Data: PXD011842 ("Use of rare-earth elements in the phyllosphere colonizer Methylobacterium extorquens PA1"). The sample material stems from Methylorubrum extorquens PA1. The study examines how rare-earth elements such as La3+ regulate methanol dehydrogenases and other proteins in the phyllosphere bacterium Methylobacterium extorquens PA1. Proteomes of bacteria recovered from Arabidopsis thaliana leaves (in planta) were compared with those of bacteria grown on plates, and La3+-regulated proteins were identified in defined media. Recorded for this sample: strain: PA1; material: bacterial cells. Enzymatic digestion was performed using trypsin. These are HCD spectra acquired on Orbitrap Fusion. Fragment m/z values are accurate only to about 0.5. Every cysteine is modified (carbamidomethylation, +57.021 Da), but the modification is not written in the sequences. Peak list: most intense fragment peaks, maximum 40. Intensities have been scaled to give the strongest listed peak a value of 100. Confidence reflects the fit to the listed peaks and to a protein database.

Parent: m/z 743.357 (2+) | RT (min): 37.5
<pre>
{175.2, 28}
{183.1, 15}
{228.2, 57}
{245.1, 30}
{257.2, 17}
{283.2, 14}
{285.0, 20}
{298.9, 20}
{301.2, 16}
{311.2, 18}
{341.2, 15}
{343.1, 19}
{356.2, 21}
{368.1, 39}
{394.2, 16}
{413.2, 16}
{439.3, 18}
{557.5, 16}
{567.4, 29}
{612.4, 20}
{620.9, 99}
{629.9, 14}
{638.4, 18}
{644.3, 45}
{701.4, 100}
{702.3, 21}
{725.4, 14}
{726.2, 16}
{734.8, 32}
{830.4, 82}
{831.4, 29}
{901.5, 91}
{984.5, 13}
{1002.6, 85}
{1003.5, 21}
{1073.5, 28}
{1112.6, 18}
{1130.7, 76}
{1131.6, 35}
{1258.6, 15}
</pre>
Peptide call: AGVQGATAEGPGWER 99%
Mods: none
Chemical formula: C63H96N20O22
Theoretical neutral mass: 1484.7008 Da
Share of listed intensity explained: 67%
Cleavages seen: 9 of 14
Peak annotations: 701.4 y6, 901.5 y8, 1002.6 y9, 830.4 y7, 1130.7 y11, 228.2 b3, 644.3 y5, 1131.6 y11 M+1, 734.8 parent-H2O++, 567.4 b7-H2O, 831.4 y7 M+1, 175.2 y1, 1073.5 y10, 702.3 y6 M+1, 356.2 b4, 1003.5 y9 M+1, 638.4 b8-H2O, 1112.6 y11-H2O, 413.2 b5, 1258.6 y12, 629.9 y12++, 984.5 y9-H2O